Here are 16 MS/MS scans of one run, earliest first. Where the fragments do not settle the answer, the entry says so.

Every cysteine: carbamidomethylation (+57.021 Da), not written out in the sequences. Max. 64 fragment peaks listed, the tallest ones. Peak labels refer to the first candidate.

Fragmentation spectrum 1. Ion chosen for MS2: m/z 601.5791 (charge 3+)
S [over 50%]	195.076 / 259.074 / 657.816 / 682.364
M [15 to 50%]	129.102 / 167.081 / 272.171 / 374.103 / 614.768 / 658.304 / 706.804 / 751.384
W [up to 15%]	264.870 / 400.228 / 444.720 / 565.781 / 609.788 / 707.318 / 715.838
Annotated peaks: [(272.171, "y2 +PR"), (400.228, "y3 +Q"), (682.364, "y6 +PNA"), (614.768, "y11++"), (706.804, "y13++ +PS"), (751.384, "y7-H3PO4"), (444.720, "y8-H3PO4++"), (565.781, "y11-H3PO4++"), (657.816, "y13-H3PO4++"), (259.074, "b2-NH3"), (374.103, "b3-NH3")]
Best hit: QM[Oxidation]DPSGGQHS[Phospho]PNAQPR (probable, 90%)
Modifications: oxidation on M2 and phosphorylation on S10; Chemical formula: C68H108N25O29PS; Organism: Caenorhabditis elegans; Neutral mass: 1801.715 Da

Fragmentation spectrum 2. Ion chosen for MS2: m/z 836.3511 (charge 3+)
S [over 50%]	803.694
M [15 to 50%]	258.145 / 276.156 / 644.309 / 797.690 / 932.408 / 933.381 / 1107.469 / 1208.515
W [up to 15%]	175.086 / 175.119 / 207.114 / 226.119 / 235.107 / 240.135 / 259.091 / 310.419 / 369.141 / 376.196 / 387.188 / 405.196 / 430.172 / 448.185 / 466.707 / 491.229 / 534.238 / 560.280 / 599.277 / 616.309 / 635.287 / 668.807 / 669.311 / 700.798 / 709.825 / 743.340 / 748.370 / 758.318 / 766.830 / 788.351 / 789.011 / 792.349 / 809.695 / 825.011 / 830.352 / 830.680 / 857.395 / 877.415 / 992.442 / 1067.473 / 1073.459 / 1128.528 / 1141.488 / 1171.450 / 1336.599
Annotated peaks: [(276.156, "y2 +EK"), (405.196, "y3 +E"), (534.238, "y4 +E"), (635.287, "y5 +T"), (748.370, "y6 +L"), (877.415, "y7 +E"), (992.442, "y8 +D"), (1107.469, "y9 +D"), (1208.515, "y10 +T"), (1336.599, "y11 +K"), (668.807, "y11++"), (560.280, "b5"), (1171.450, "b10"), (700.798, "b12++ +KT"), (758.318, "b13++ +D"), (258.145, "y2-H2O"), (387.188, "y3-H2O"), (743.340, "b7-H3PO4"), (857.395, "b8-H3PO4"), (1073.459, "b10-H3PO4"), (766.830, "b14-H3PO4++"), (1067.473, "b19-H3PO4++"), (803.694, "prec-H3PO4+++"), (830.352, "prec-H2O+++"), (830.680, "prec-NH3+++"), (259.091, "internal EE"), (669.311, "y11++ isotope")]
Best hit: RSTSQNS[Phospho]NTDKTDDELTEEEK (likely, 80%); or RS[Phospho]TSQNSNTDKTDDELTEEEK (unlikely, 5%); or RSTS[Phospho]QNSNTDKTDDELTEEEK (unlikely, 5%)
The site of the modification is ambiguous.
Organism: Caenorhabditis elegans; Neutral mass: 2506.031 Da

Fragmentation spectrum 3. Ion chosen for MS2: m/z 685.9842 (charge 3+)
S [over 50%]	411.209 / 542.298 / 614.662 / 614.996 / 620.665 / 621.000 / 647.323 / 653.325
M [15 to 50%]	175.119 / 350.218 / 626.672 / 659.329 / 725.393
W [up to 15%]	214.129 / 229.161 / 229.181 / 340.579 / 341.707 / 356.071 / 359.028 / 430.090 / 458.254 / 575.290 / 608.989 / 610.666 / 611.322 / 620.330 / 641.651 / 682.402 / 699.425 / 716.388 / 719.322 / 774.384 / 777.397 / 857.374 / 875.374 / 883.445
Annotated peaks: [(175.119, "y1 +R"), (699.425, "y6"), (350.218, "y6++"), (458.254, "y8++ +SE"), (542.298, "y10++ +PA"), (774.384, "y14++"), (214.129, "b2 +RG"), (719.322, "b6"), (682.402, "y6-NH3"), (341.707, "y6-NH3++"), (620.330, "y12-H3PO4++"), (725.393, "y14-H3PO4++"), (411.209, "b4-H3PO4"), (875.374, "b8-H3PO4"), (653.325, "prec-H3PO4+++")]
Best hit: RGQS[Phospho]PISS[Phospho]PASEPSAIRR (probable, 85%); or RGQS[Phospho]PIS[Phospho]SPASEPSAIRR (unlikely, 5%)
The site of the modification is ambiguous.
Modifications: phosphorylation on S4 and phosphorylation on S8; Chemical formula: C78H136N28O33P2; Organism: Caenorhabditis elegans; Neutral mass: 2054.931 Da

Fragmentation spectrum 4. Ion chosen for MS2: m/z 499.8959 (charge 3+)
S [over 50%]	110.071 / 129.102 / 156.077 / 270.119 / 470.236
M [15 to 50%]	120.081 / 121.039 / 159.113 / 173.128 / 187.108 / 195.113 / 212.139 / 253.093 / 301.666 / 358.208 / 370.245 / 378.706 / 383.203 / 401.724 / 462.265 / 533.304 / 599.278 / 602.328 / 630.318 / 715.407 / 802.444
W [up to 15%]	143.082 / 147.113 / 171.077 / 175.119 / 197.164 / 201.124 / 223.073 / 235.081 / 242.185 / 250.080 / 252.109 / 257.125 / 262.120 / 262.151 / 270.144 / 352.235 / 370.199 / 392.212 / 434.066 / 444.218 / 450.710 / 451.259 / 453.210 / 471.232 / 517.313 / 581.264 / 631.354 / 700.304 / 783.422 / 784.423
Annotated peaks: [(156.077, "y1 +H"), (270.119, "y2 +N"), (383.203, "y3 +L"), (470.236, "y4 +S"), (599.278, "y5 +E"), (242.185, "b2 +KI"), (370.245, "b3 +Q"), (517.313, "b4 +F"), (631.354, "b5 +N"), (252.109, "y2-H2O"), (253.093, "y2-NH3"), (453.210, "y4-NH3"), (581.264, "y5-H2O"), (352.235, "b3-H2O"), (173.128, "internal SL-CO"), (201.124, "internal SL"), (262.120, "internal FN"), (110.071, "imm. H"), (120.081, "imm. F")]
Best hit: KIQFNS[Phospho]TESLNH (probable, 85%); or KIQFNST[Phospho]ESLNH (unlikely, 10%)
The site of the modification is ambiguous.
Modifications: phosphorylation on S6; Chemical formula: C61H97N18O24P; Organism: Caenorhabditis elegans; Neutral mass: 1496.666 Da

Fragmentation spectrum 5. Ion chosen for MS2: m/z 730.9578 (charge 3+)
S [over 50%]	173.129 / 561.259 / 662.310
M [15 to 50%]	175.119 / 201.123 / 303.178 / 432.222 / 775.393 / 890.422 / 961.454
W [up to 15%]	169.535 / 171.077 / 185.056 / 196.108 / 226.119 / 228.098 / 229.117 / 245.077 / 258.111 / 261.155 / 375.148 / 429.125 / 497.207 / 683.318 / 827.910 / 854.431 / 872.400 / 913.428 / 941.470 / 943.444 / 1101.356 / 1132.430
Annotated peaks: [(175.119, "y1 +R"), (303.178, "y2 +Q"), (432.222, "y3 +E"), (561.259, "y4 +E"), (662.310, "y5 +T"), (775.393, "y6 +L"), (890.422, "y7 +D"), (961.454, "y8 +A"), (201.123, "b2 +SL"), (1101.356, "b10"), (943.444, "y8-H2O"), (1132.430, "b11-H3PO4"), (173.129, "a2"), (229.117, "internal DL"), (245.077, "internal ED"), (258.111, "internal EQ")]
Best hit: SLSS[Phospho]AEDSEDEADLTEEQR (unlikely, 35%); or SLS[Phospho]SAEDSEDEADLTEEQR (unlikely, 30%); or SLSSAEDS[Phospho]EDEADLTEEQR (unlikely, 30%)
The site of the modification is ambiguous.
Organism: Caenorhabditis elegans; Neutral mass: 2189.852 Da

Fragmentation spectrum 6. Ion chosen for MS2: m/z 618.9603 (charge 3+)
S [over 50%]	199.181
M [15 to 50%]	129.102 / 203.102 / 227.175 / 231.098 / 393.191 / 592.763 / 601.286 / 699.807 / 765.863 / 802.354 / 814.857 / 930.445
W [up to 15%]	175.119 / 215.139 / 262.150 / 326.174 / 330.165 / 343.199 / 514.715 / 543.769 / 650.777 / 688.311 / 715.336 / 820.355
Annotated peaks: [(175.119, "y1 +R"), (262.150, "y2 +S"), (393.191, "y3 +M"), (514.715, "y8++"), (592.763, "y10++ +GV"), (699.807, "y12++ +VD"), (814.857, "y14++ +TE"), (227.175, "b2 +IL"), (688.311, "y6-H3PO4"), (802.354, "y7-H3PO4"), (930.445, "y8-H3PO4"), (543.769, "y10-H3PO4++"), (715.336, "y13-H3PO4++"), (765.863, "y14-H3PO4++"), (199.181, "a2"), (203.102, "internal TE-CO"), (215.139, "internal LT"), (231.098, "internal TE"), (330.165, "internal TEV")]
Best hit: ILTEVDGVKNS[Phospho]PEMSR (confident, 99%)
Modifications: phosphorylation on S11; Chemical formula: C74H128N21O30PS; Organism: Caenorhabditis elegans; Neutral mass: 1853.859 Da

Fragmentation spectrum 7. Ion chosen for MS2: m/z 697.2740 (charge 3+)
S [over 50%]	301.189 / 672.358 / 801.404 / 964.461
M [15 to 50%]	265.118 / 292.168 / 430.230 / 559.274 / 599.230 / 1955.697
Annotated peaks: [(301.189, "y3 +GPK"), (430.230, "y4 +E"), (559.274, "y5 +E"), (672.358, "y6 +I"), (801.404, "y7 +E"), (964.461, "y8 +Y")]
Best hit: KASCM[Oxidation]S[Phospho]DSYYEIEEGPK (unlikely, 30%); or KASCM[Oxidation]SDS[Phospho]YYEIEEGPK (unlikely, 30%); or KAS[Phospho]CM[Oxidation]SDSYYEIEEGPK (unlikely, 25%); or KASCM[Oxidation]SDSY[Phospho]YEIEEGPK (unlikely, 5%)
The site of the modification is ambiguous.
Organism: Caenorhabditis elegans; Neutral mass: 2088.800 Da

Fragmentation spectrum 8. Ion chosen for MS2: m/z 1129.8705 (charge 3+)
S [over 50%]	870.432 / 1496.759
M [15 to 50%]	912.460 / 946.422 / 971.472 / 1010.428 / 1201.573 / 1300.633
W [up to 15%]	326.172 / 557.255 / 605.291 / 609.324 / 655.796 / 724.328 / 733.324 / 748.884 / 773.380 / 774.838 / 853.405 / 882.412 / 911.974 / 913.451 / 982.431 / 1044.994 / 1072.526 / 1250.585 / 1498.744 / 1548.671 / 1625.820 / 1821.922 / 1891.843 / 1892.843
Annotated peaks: [(605.291, "y5"), (773.380, "y7 +PA"), (870.432, "y8 +P"), (971.472, "y9 +T"), (1072.526, "y10 +T"), (1201.573, "y11 +E"), (1300.633, "y12 +V"), (1496.759, "y14 +PV"), (748.884, "y14++"), (1625.820, "y15 +E"), (1821.922, "y17 +PV"), (1010.428, "b8"), (733.324, "b13++"), (1891.843, "b17"), (946.422, "b17++"), (853.405, "y8-NH3"), (912.460, "b8-H3PO4"), (1548.671, "b14-H2O"), (774.838, "b14-H2O++"), (1250.585, "b23-H2O++"), (982.431, "a8"), (326.172, "internal PVE"), (557.255, "internal PAASET"), (1892.843, "b17 isotope")]
Best hit: RKS[Phospho]ESENVPAASETPVEPVVETTPPASENQK (possible, 45%); or RKSES[Phospho]ENVPAASETPVEPVVETTPPASENQK (possible, 45%)
The site of the modification is ambiguous.
Organism: Caenorhabditis elegans; Neutral mass: 3386.590 Da

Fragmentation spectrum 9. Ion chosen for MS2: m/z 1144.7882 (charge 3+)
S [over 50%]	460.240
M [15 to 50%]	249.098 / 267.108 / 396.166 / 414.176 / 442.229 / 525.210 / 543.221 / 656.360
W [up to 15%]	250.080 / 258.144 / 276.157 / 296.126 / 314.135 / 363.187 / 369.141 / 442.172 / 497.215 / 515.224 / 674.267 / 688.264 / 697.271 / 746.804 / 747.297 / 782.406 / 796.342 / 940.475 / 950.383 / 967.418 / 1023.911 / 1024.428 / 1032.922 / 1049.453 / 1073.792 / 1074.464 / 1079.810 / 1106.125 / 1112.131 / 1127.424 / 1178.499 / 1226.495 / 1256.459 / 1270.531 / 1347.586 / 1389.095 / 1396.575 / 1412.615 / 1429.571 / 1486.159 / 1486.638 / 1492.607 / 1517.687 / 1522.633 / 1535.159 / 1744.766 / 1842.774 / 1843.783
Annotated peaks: [(276.157, "y2 +EK"), (363.187, "y3 +S"), (460.240, "y4 +P"), (656.360, "y6 +PV"), (967.418, "y9 +SGS[Phospho]"), (267.108, "b2 +EH"), (414.176, "b3 +F"), (543.221, "b4 +E"), (1127.424, "b9"), (1256.459, "b10 +E"), (697.271, "b11++ +H"), (1492.607, "b12 +V"), (746.804, "b12++"), (796.342, "b13++ +V"), (1032.922, "b17++"), (258.144, "y2-H2O"), (442.229, "y4-H2O"), (782.406, "y8-H3PO4"), (950.383, "y9-NH3"), (940.475, "y10-H3PO4"), (1270.531, "y12-H3PO4"), (1842.774, "y17-H3PO4"), (1396.575, "y25-H3PO4++"), (249.098, "b2-H2O"), (396.166, "b3-H2O"), (525.210, "b4-H2O"), (688.264, "b11-H2O++"), (1023.911, "b17-H2O++"), (1024.428, "b17-NH3++"), (515.224, "a4"), (1112.131, "prec-H3PO4+++"), (296.126, "internal PSE-H2O"), (314.135, "internal PSE")]
Best hit: EHFEPEDDQEHVVESQEYS[Phospho]ASGS[Phospho]PVPSEK (possible, 55%); or EHFEPEDDQEHVVESQEY[Phospho]SASGS[Phospho]PVPSEK (unlikely, 30%); or other (unlikely, 15%)
The site of the modification is ambiguous.
Organism: Caenorhabditis elegans; Neutral mass: 3431.343 Da

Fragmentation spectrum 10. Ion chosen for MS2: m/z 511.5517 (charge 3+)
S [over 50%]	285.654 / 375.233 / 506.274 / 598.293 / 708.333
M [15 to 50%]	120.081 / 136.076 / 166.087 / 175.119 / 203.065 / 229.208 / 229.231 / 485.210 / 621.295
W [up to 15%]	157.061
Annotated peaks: [(175.119, "y1 +R"), (375.233, "y3 +SI"), (506.274, "y4 +M"), (621.295, "y5 +D"), (708.333, "y6 +S"), (203.065, "b2 +DS"), (485.210, "b5-H3PO4"), (598.293, "b6-H3PO4")]
Best hit: DSRGS[Phospho]LESDMSIR (likely, 65%); or DS[Phospho]RGSLESDMSIR (unlikely, 35%)
The site of the modification is ambiguous.
Organism: Caenorhabditis elegans; Neutral mass: 1531.633 Da

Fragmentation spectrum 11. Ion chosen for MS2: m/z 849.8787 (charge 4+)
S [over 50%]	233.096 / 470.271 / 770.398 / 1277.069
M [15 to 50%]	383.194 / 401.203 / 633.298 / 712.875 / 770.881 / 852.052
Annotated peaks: [(470.271, "y4"), (712.875, "y12++"), (770.398, "y13++ +D"), (233.096, "b2 +TM"), (633.298, "b6"), (1277.069, "y23-H3PO4++"), (401.203, "internal ADLT")]
Best hit: TMADLTIADS[Phospho]DNDEEGVDTNKEEPKQPPTR (possible, 60%); or other (possible, 40%)
Neutral mass: 3395.486 Da

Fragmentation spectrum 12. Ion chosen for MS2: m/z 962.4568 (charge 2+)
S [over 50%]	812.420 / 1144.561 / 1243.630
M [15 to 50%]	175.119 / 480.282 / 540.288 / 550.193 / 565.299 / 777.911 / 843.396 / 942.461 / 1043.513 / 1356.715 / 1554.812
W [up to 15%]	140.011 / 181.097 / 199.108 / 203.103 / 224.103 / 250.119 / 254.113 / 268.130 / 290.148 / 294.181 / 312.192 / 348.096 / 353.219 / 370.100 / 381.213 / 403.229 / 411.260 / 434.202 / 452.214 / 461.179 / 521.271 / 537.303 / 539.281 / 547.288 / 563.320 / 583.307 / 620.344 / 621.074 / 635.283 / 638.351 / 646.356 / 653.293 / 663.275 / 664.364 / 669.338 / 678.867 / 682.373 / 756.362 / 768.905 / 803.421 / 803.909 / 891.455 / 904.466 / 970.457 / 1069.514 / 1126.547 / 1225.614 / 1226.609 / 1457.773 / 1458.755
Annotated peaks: [(175.119, "y1 +R"), (290.148, "y2 +D"), (403.229, "y3 +L"), (540.288, "y4 +H"), (669.338, "y5 +E"), (756.362, "y6 +S"), (843.396, "y7 +S"), (942.461, "y8 +V"), (1043.513, "y9 +T"), (1144.561, "y10 +T"), (1243.630, "y11 +V"), (1356.715, "y12 +I"), (678.867, "y12++"), (1457.773, "y13 +T"), (1554.812, "y14 +P"), (777.911, "y14++"), (203.103, "b2 +TT"), (370.100, "b3 +S[Phospho]"), (1126.547, "y10-H2O"), (1225.614, "y11-H2O"), (1226.609, "y11-NH3"), (812.420, "y15-H3PO4++"), (550.193, "b5-H2O"), (583.307, "b6-H3PO4"), (663.275, "b6-H2O"), (682.373, "b7-H3PO4"), (768.905, "b15-H3PO4++"), (181.097, "internal PT-H2O"), (199.108, "internal PT"), (294.181, "internal PTI-H2O"), (312.192, "internal PTI"), (411.260, "internal PTIV")]
Best hit: TTS[Phospho]PTIVTTVSSEHLDR (confident, 99%)
Modifications: phosphorylation on S3; Chemical formula: C77H131N22O33P; Organism: Caenorhabditis elegans; Neutral mass: 1922.899 Da

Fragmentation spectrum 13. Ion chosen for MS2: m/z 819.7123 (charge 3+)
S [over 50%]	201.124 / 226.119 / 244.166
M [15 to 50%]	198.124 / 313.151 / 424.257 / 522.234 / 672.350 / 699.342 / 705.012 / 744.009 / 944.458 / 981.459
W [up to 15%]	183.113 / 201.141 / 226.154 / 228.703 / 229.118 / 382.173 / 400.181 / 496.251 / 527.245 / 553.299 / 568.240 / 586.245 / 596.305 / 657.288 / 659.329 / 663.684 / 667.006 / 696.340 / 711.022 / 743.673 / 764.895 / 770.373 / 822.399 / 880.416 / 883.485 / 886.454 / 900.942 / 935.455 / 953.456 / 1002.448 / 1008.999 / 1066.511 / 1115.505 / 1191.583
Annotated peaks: [(244.166, "y2 +PK"), (522.234, "y4 +PT[Phospho]"), (880.416, "y7 +TKE"), (981.459, "y8 +T"), (1191.583, "y10 +PI"), (596.305, "y10++"), (822.399, "y14++"), (1002.448, "y18++"), (743.673, "y20+++ +PQ"), (229.118, "b2 +DI"), (699.342, "b7"), (226.154, "y2-H2O"), (424.257, "y4-H3PO4"), (553.299, "y5-H3PO4"), (883.485, "y8-H3PO4"), (953.456, "y18-H3PO4++"), (201.124, "a2"), (198.124, "internal PQ-CO"), (226.119, "internal PQ"), (313.151, "internal PQS"), (400.181, "internal PQSS"), (586.245, "internal PQSSAD"), (744.009, "y20+++ isotope")]
Best hit: DIPQSSADALTS[Phospho]PITTKEPT[Phospho]PK (likely, 65%); or DIPQSSADALT[Phospho]SPITTKEPT[Phospho]PK (unlikely, 15%); or other (unlikely, 20%)
The site of the modification is ambiguous.
Neutral mass: 2456.115 Da

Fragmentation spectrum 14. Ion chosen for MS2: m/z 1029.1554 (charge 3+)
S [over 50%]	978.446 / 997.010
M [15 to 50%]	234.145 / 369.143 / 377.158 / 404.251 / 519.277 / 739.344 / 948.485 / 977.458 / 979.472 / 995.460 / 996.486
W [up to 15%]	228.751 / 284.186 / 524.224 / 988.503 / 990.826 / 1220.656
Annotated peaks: [(978.446, "b9"), (997.010, "b19++"), (996.486, "prec-H3PO4+++")]
Best hit: VEAVS[Phospho]IAIDDGKGRMLLGSDVNY[Phospho]YIAR (unlikely, 15%); or VEAVSIAIDDGKGRMLLGS[Phospho]DVNY[Phospho]YIAR (unlikely, 15%); or VEAVS[Phospho]IAIDDGKGRMLLGSDVNYY[Phospho]IAR (unlikely, 15%); or VEAVSIAIDDGKGRMLLGS[Phospho]DVNYY[Phospho]IAR (unlikely, 15%); or other (possible, 40%)
The site of the modification is ambiguous.
Neutral mass: 3084.444 Da

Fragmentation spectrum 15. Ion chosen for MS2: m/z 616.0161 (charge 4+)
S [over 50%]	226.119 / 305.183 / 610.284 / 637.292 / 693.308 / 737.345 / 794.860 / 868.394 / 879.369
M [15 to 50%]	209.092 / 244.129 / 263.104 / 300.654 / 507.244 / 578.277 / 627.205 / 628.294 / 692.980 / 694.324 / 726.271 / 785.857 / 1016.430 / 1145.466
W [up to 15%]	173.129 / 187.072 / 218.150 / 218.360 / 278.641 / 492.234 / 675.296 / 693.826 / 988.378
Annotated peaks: [(218.150, "y2 +AK"), (305.183, "y3 +S"), (507.244, "y5 +SD"), (578.277, "y6 +A"), (693.308, "y7 +D"), (879.369, "y9 +GE"), (1016.430, "y10 +H"), (1145.466, "y11 +E"), (637.292, "y12++ +K"), (693.826, "y13++ +L"), (737.345, "y14++ +S"), (794.860, "y15++ +D"), (868.394, "y16++ +F"), (244.129, "b2 +DK"), (627.205, "b5 +T[Phospho]SD"), (726.271, "b6 +V"), (988.378, "b8 +FD"), (675.296, "y7-H2O"), (785.857, "y15-H2O++"), (226.119, "b2-H2O"), (628.294, "b6-H3PO4"), (187.072, "internal GE"), (263.104, "internal FD"), (694.324, "y13++ isotope")]
Best hit: DKT[Phospho]SDVFDSLKEHGEDASDSAK (possible, 50%); or DKTS[Phospho]DVFDSLKEHGEDASDSAK (possible, 50%)
The site of the modification is ambiguous.
Organism: Caenorhabditis elegans; Neutral mass: 2460.035 Da

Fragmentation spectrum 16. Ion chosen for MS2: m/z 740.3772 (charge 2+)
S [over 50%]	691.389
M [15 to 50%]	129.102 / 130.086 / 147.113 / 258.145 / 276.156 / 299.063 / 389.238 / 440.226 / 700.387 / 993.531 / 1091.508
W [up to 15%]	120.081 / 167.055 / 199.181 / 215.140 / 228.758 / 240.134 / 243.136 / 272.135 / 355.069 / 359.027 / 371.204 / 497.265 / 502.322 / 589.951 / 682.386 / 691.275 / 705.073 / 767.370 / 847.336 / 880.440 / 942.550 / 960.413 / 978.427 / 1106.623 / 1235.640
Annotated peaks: [(147.113, "y1 +K"), (276.156, "y2 +E"), (389.238, "y3 +I"), (502.322, "y4 +L"), (942.550, "y8"), (272.135, "b2 +RD"), (371.204, "b3 +V"), (978.427, "b8"), (1091.508, "b9 +L"), (129.102, "y1-H2O"), (130.086, "y1-NH3"), (258.145, "y2-H2O"), (440.226, "b4-H3PO4"), (767.370, "b7-H3PO4"), (847.336, "b7-H2O"), (880.440, "b8-H3PO4"), (960.413, "b8-H2O"), (993.531, "b9-H3PO4"), (497.265, "b9-H3PO4++"), (1106.623, "b10-H3PO4"), (691.389, "prec-H3PO4++"), (215.140, "internal TL"), (243.136, "internal IE")]
Best hit: RDVS[Phospho]PETLLIEK (confident, 99%)
Modifications: phosphorylation on S4; Chemical formula: C61H107N16O24P; Organism: Caenorhabditis elegans; Neutral mass: 1478.740 Da

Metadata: The origin of the sample is Caenorhabditis elegans. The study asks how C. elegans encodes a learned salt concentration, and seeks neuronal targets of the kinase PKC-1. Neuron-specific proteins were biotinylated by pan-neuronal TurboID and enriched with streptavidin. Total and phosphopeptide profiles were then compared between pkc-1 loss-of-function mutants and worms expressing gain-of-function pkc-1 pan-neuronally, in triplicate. Sample details: material: whole animals, neuronal proteins labelled by TurboID; genotype: pan-neuronal pkc-1(A160E) gain of function; pan-neuronal TurboID; time: young adult; extract: streptavidin-enriched proteins, phosphopeptides. Cleavage enzyme: trypsin. Acquired on Q Exactive HF with HCD.